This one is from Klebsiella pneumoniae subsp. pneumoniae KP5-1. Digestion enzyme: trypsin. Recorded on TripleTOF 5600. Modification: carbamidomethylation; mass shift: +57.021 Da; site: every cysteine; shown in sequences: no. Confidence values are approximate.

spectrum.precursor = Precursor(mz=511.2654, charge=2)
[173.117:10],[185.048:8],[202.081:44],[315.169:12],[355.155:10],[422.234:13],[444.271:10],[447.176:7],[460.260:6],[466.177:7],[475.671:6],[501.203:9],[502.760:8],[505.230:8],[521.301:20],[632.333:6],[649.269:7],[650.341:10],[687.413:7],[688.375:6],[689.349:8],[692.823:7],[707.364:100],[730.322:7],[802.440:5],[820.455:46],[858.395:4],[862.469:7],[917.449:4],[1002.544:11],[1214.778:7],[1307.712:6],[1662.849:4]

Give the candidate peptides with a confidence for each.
{"SNIGEVFQK": "99%"}

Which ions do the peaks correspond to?
707.364 = y6; 820.455 = y7; 202.081 = b2; 521.301 = y4; 422.234 = y3; 315.169 = b3; 650.341 = y5; 355.155 = b4-NH3; 689.349 = y6-H2O; 502.760 = precursor-NH3 2+; 185.048 = b2-NH3; 730.322 = b7-NH3; 632.333 = y5-H2O; 802.440 = y7-H2O; 858.395 = b8-NH3; 917.449 = y8-NH3